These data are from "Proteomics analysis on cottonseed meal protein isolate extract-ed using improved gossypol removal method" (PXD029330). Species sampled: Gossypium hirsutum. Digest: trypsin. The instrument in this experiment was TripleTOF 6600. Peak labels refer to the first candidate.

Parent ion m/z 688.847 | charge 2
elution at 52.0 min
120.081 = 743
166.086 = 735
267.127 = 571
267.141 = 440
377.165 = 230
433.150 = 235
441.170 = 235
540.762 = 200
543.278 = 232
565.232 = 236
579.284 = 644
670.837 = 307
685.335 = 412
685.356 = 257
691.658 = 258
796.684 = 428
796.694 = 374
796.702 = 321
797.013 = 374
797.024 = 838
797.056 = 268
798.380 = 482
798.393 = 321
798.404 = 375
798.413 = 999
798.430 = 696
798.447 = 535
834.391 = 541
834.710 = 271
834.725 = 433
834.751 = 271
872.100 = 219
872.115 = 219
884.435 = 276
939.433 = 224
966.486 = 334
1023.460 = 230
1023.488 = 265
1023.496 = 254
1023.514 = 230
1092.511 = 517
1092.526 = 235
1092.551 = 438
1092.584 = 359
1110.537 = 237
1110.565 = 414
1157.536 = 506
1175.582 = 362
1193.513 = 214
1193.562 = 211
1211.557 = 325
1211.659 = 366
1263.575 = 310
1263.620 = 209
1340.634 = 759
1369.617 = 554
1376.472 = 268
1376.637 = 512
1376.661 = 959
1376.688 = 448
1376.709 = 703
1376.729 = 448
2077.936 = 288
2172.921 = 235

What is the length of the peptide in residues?
13 residues long.

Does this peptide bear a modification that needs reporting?
No modification to report.

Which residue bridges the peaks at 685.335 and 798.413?
It works out to 113.078, which fits leucine or isoleucine (L/I) (residue mass 113.084).

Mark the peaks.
{"immonium F": 120.081, "y1+": 166.086, "y6+": 579.284, "b6+": 685.335, "b7+": 798.413, "b9+": 966.486, "b10+": 1023.514, "b11-H2O+": 1092.551, "b11+": 1110.565, "y12+": 1263.620, "precursor+": 1376.688}

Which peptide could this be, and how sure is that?
1. IGDVYHIPAGSTF (almost certain)

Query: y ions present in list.
y1, y6 and y12.